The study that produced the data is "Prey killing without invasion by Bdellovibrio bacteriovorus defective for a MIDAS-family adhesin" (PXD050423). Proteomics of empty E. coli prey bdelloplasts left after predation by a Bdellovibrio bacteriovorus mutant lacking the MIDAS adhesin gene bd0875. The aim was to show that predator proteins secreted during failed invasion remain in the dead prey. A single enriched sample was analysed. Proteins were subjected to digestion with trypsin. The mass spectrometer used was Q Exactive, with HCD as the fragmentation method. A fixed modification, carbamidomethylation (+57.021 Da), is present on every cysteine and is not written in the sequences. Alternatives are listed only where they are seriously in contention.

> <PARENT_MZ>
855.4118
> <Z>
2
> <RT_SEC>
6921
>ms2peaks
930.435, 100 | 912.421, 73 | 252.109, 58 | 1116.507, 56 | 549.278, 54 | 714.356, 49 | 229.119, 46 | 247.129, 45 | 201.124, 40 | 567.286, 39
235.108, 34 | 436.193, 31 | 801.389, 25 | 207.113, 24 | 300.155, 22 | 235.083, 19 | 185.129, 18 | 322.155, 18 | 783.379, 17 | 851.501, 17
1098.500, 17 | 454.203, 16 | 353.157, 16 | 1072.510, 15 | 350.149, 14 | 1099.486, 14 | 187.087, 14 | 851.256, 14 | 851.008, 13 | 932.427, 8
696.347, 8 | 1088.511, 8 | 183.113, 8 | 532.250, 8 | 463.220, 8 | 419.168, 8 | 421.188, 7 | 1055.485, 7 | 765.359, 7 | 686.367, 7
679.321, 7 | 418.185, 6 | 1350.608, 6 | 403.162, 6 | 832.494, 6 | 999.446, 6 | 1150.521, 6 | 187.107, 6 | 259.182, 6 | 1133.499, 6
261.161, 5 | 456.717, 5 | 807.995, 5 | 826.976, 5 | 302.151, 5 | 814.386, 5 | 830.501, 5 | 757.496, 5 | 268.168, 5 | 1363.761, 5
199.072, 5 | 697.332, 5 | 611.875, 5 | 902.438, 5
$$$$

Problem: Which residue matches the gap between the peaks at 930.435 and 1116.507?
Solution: Spacing 186.072 -> tryptophan (W), residue mass 186.079.

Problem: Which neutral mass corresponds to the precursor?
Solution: Neutral mass: 1708.809 Da; formula: (m/z − 1.00728) × 2.

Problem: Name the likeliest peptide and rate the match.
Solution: {"NHTTIFSEWYALDL": 0.99}

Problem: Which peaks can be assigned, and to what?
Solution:
185.129	internal-AL
207.113	internal-FS-CO
229.119	y2-H2O
235.083	b2-NH3
235.108	internal-FS
247.129	y2
252.109	b2
261.161	internal-IF
300.155	internal-ALD
322.155	internal-WY-CO
350.149	internal-WY
353.157	b3
403.162	internal-SEW
421.188	internal-WYA
436.193	b4-H2O
454.203	b4
456.717	b8-H2O++
463.220	internal-YALD
549.278	b5-H2O
567.286	b5
696.347	b6-H2O
697.332	b6-NH3
714.356	b6
783.379	b7-H2O
801.389	b7
902.438	a8
912.421	b8-H2O
930.435	b8
1088.511	a9
1098.500	b9-H2O
1099.486	b9-NH3
1116.507	b9
1350.608	b11